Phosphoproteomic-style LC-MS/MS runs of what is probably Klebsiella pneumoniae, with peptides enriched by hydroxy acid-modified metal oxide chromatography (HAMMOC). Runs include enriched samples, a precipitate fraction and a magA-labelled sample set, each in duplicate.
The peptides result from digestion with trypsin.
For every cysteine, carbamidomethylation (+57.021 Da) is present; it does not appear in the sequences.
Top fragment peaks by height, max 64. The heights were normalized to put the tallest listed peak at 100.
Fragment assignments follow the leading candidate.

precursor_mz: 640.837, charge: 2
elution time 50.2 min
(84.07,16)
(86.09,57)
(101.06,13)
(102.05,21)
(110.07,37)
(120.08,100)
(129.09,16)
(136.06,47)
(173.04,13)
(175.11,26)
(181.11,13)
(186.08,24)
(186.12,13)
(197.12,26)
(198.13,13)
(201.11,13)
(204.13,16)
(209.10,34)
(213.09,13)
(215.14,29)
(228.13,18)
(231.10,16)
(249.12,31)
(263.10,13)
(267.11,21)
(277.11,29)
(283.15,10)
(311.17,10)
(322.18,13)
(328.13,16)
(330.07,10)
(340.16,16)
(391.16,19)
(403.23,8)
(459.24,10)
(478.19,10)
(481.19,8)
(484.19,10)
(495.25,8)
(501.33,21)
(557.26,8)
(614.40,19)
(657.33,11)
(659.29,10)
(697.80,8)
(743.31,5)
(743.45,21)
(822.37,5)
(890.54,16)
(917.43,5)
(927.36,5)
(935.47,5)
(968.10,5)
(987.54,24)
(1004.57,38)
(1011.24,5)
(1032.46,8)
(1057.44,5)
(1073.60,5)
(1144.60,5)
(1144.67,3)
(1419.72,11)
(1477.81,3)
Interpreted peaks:
y4	501.33
y5 +I	614.40
y6 +E	743.45
y7 +F	890.54
y8 +N	1004.57
b2 +FE	277.11
b3 +N	391.16
y8-NH3	987.54
a2	249.12
Matches:
* FENFEINVLR (confidence 99%)
PTMs: none | Molecular formula: C59H89N15O17 | Share of listed intensity explained: 20% | Bonds covered: 5 of 9 | Neutral mass: 1279.659 Da | Stretches of unproven order: F1-E2, N7-R10